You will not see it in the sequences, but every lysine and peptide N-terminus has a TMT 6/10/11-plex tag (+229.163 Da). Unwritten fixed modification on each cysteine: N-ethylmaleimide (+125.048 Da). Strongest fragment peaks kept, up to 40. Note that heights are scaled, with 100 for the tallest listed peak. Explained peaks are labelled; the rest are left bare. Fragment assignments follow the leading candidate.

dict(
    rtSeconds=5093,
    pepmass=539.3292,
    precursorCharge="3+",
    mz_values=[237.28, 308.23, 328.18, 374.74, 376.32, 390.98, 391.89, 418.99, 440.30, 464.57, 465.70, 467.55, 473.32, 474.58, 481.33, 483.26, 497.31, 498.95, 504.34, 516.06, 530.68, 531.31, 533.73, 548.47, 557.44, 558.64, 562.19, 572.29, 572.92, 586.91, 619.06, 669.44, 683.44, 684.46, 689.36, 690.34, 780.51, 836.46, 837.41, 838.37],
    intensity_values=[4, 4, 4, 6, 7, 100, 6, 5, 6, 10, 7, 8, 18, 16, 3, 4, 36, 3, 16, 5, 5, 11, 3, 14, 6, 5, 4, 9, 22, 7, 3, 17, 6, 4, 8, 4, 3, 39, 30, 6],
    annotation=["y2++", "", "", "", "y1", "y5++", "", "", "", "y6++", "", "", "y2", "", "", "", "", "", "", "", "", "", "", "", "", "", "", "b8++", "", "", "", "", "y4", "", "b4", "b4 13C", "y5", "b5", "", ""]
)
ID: MQSIFPPIPK
Probability correct: 99%
Other possibilities: nothing close
Chemical formula: C71[13C]8H128N14[15N]2O17S; Precursor mass error: +5.2 ppm; Source protein: Transmembrane protein 242 (Tmem242, Q8VCR3); Location: 116-125; Taxon: Mus musculus; Measured neutral mass: 1614.966 Da

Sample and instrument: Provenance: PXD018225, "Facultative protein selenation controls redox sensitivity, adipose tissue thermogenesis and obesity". The sample derives from Mus musculus. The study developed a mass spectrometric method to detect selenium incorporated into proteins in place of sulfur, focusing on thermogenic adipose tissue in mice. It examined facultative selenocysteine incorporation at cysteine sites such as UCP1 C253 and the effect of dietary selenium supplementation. Proteins were proteolysed with trypsin. The peptide ions were fragmented by CID; the mass spectrometer was LTQ Orbitrap Velos. Fragment masses are of low resolution, good to about 0.5 m/z.